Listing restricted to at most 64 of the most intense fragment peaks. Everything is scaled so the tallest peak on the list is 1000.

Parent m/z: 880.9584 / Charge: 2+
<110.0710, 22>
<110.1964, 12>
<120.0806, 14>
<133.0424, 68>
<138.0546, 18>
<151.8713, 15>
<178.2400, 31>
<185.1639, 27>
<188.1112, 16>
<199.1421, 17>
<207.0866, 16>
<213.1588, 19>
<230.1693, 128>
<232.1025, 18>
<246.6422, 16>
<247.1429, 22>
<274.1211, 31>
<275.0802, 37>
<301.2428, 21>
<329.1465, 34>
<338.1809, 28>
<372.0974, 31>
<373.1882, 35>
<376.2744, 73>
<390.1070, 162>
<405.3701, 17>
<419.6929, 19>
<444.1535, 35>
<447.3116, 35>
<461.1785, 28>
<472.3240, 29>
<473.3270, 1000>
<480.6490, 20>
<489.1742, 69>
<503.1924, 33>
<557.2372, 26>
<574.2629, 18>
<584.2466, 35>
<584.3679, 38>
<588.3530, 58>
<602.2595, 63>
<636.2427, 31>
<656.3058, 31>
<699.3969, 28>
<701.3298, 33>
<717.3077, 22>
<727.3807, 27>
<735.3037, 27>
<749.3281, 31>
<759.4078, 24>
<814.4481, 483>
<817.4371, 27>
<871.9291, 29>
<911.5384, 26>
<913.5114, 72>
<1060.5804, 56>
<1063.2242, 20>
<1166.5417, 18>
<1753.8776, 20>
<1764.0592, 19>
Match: VLC[Carbamidomethyl]GGDVFVPEDPK[TMT6plex] (99%)
PTMs: carbamidomethylation on C3 and a TMT 6/10/11-plex tag on K14
Chemical formula: C76[13C]4H126N17[15N]O24S
Error: +0.3 ppm
Explained intensity: 71%
Organism: Felis catus
Neutral mass: 1759.902 Da
Stretches of unproven order: V1-L2, G4-D6, P10-E11
Fragment matches:
<110.0710, 22> "?"
<110.1964, 12> "?"
<120.0806, 14> "F immonium"
<133.0424, 68> "C(cam) immonium"
<138.0546, 18> "?"
<151.8713, 15> "?"
<178.2400, 31> "?"
<185.1639, 27> "a(2)+"
<188.1112, 16> "?"
<199.1421, 17> "?"
<207.0866, 16> "?"
<213.1588, 19> "b(2)+"
<230.1693, 128> "cleaved tag"
<232.1025, 18> "?"
<246.6422, 16> "?"
<247.1429, 22> "int VF"
<274.1211, 31> "int LC[Carbamidomethyl]"
<275.0802, 37> "int C[Carbamidomethyl]GG"
<301.2428, 21> "?"
<329.1465, 34> "int GGDV"
<338.1809, 28> "?"
<372.0974, 31> "?"
<373.1882, 35> "b(3)+"
<376.2744, 73> "y(1)+"
<390.1070, 162> "int C[Carbamidomethyl]GGD"
<405.3701, 17> "?"
<419.6929, 19> "?"
<444.1535, 35> "?"
<447.3116, 35> "?"
<461.1785, 28> "?"
<472.3240, 29> "?"
<473.3270, 1000> "y(2)+"
<480.6490, 20> "?"
<489.1742, 69> "?"
<503.1924, 33> "?"
<557.2372, 26> "?"
<574.2629, 18> "a(6)+"
<584.2466, 35> "b(6)-H2O+"
<584.3679, 38> "?"
<588.3530, 58> "y(3)+"
<602.2595, 63> "b(6)+"
<636.2427, 31> "?"
<656.3058, 31> "?"
<699.3969, 28> "?"
<701.3298, 33> "b(7)+"
<717.3077, 22> "?"
<727.3807, 27> "?"
<735.3037, 27> "?"
<749.3281, 31> "?"
<759.4078, 24> "?"
<814.4481, 483> "y(5)+"
<817.4371, 27> "?"
<871.9291, 29> "?"
<911.5384, 26> "?"
<913.5114, 72> "y(6)+"
<1060.5804, 56> "y(7)+"
<1063.2242, 20> "?"
<1166.5417, 18> "?"
<1753.8776, 20> "?"
<1764.0592, 19> "?"

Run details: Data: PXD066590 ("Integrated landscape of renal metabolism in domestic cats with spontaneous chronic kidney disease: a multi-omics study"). Species of origin: Felis catus. Sample conditions: material: kidney cortex. enzyme=trypsin. Run on Orbitrap Fusion Lumos.